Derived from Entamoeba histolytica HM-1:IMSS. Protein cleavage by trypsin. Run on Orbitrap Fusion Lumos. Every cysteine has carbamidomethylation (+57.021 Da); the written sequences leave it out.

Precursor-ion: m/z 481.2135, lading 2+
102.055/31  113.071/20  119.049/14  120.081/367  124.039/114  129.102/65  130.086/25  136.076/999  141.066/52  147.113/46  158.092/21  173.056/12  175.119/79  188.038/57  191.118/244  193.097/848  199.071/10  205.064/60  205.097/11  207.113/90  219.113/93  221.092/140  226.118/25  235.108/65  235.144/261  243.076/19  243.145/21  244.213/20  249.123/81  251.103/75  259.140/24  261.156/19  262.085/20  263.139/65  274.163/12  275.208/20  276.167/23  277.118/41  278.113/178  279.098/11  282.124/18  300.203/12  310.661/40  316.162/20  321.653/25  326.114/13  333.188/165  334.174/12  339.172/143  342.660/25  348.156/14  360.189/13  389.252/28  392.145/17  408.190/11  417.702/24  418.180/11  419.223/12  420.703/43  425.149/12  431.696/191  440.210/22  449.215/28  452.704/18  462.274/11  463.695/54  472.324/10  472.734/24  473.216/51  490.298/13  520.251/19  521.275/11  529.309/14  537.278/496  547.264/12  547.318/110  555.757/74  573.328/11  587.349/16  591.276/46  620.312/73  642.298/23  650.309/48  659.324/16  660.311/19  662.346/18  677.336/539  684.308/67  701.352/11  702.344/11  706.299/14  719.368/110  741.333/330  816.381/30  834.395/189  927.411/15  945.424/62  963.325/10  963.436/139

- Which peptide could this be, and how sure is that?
  GYGM(+15.99)GFGTR (prob. 99%)

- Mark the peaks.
  175.119 (y1) | 276.167 (y2) | 333.188 (y3) | 537.278 (y5) | 684.308 (y6) | 342.660 (y6^2) | 741.333 (y7) | 452.704 (y8^2) | 221.092 (b2) | 278.113 (b3) | 425.149 (b4) | 158.092 (y1-NH3) | 259.140 (y2-NH3) | 316.162 (y3-NH3) | 520.251 (y5-NH3) | 620.312 (y6-CH4SO) | 310.661 (y6-CH4SO^2) | 677.336 (y7-CH4SO) | 420.703 (y8-CH4SO^2) | 193.097 (a2) | 449.215 (p-CH4SO^2) | 205.064 (int GM(+15.99)) | 205.097 (int GF) | 262.085 (int GM(+15.99)G) | 120.081 (immonium F) | 136.076 (immonium Y)
Apparently also in the isolation window: VYAFEDGDGTNKK, charge 3, m/z 481.90; its peaks: 147.113 (y1) | 263.139 (b2) | 275.208 (y2) | 334.174 (b3) | 389.252 (y3) | 490.298 (y4) | 547.318 (y5) | 662.346 (y6) | 719.368 (y7) | 834.395 (y8) | 963.436 (y9)